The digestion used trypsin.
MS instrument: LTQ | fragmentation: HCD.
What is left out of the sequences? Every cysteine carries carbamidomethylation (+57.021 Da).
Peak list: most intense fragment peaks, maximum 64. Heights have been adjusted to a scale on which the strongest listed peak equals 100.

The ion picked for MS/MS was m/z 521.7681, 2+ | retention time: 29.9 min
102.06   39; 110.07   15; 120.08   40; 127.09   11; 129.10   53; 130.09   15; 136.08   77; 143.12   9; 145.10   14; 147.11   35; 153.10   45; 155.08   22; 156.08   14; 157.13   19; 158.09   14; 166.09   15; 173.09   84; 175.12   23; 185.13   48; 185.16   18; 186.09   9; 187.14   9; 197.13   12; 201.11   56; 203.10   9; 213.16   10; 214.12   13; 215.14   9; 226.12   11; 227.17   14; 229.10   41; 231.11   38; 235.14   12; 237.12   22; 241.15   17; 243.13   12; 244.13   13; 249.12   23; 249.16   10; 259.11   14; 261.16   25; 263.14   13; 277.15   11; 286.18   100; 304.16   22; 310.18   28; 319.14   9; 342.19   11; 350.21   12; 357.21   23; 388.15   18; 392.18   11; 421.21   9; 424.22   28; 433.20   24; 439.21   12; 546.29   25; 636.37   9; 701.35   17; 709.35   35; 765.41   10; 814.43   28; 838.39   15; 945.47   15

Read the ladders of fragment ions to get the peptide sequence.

From precursor m/z 521.7681 and charge 2+, the neutral mass comes to 1041.522 Da.

Reading the y ions from the C-terminus, with water plus a proton (19.018) as the start:
y1 147.11: +128.09 = K
y2 310.18: +163.07 = Y
y3 439.21: +129.03 = E
y5 701.35: +262.14 = a mass that would fit V + Y
y6 814.43: +113.08 = L/I
y7 945.47: +131.04 = M
From the last y ion up to MH+: 97.06 = P

Starting from a proton (1.007), the b series reads from the N-terminus:
b2 229.10: +228.09 = a mass that would fit D + L/I, or E + V, or M + P, or N + N
b3 342.19: +113.09 = L/I

These steps get as far as PML<gap 262.14>EYK, leaving the gaps open. L is written for L/I.

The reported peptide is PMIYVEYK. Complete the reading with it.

YV weighs 262.132, for the gap of 262.14.
Total: 1041.521 Da calculated, 1041.522 Da from the precursor.

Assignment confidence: 99%
Assignments: [(147.11, "y1"), (310.18, "y2"), (439.21, "y3"), (701.35, "y5"), (814.43, "y6"), (945.47, "y7"), (229.10, "b2"), (342.19, "b3"), (129.10, "y1-18"), (130.09, "y1-17"), (421.21, "y3-18"), (201.11, "a2"), (392.18, "internal YVE"), (102.06, "immonium E"), (136.08, "immonium Y")]